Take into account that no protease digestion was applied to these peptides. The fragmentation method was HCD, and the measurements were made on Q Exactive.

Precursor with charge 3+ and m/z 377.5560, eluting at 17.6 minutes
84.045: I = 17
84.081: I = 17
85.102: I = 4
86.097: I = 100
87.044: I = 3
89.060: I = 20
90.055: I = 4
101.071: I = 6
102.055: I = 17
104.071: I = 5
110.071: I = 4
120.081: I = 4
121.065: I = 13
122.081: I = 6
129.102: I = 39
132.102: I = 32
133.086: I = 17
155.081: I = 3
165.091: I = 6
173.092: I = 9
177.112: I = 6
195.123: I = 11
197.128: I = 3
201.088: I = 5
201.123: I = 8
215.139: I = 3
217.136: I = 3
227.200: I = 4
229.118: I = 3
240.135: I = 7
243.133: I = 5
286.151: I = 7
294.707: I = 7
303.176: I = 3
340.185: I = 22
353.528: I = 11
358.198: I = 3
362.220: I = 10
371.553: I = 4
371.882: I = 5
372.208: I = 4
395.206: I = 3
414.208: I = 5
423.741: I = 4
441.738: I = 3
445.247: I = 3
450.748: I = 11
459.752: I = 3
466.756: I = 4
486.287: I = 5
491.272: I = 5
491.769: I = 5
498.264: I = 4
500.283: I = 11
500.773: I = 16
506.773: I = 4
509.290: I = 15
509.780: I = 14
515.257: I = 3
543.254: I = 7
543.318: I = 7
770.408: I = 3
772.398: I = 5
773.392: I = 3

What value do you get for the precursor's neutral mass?
Neutral mass: 1129.646 Da; formula: (m/z − 1.00728) × 3.

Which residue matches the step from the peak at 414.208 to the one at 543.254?
gap=129.046; residue=glutamate (E); residue mass=129.043

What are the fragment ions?
132.102: y1
294.707: y5^2+
286.151: b2
414.208: b3
543.254: b4
772.398: b6
450.748: b7^2+
500.283: b8^2+
441.738: b7-H2O^2+
491.272: b8-H2O^2+
491.769: b8-NH3^2+
515.257: a4
371.553: precursor-H2O^3+
371.882: precursor-NH3^3+
84.045: imm(E-H2O)
84.081: imm(K-NH3)
86.097: imm(L/I)
101.071: imm(Q)
102.055: imm(E)

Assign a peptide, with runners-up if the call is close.
REQETKKVL (near certain, 99%)

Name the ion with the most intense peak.
Assignment for m/z 86.097: imm(L/I), i.e. the immonium ion of leucine or isoleucine.